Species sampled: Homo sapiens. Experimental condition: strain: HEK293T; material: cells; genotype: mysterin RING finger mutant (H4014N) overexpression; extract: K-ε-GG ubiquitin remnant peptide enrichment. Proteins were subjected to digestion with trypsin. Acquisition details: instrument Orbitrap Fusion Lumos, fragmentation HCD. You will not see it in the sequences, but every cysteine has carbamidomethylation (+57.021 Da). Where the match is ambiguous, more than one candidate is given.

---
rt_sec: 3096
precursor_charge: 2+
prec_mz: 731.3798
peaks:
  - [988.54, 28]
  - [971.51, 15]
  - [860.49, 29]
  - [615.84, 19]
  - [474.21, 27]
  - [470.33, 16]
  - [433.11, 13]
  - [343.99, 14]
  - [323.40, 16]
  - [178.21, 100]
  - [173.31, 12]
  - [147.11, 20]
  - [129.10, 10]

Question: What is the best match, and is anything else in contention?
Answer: CAK(gg)QFENPIIK (confidence 0.99)

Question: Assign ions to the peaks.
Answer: 147.11 [y1]; 470.33 [y4]; 860.49 [y7]; 988.54 [y8]; 615.84 [y9++]; 474.21 [b3]; 129.10 [y1-H2O]; 971.51 [y8-NH3]

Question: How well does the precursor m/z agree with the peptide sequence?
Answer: Calc. m/z 731.3796, error +0.3 ppm.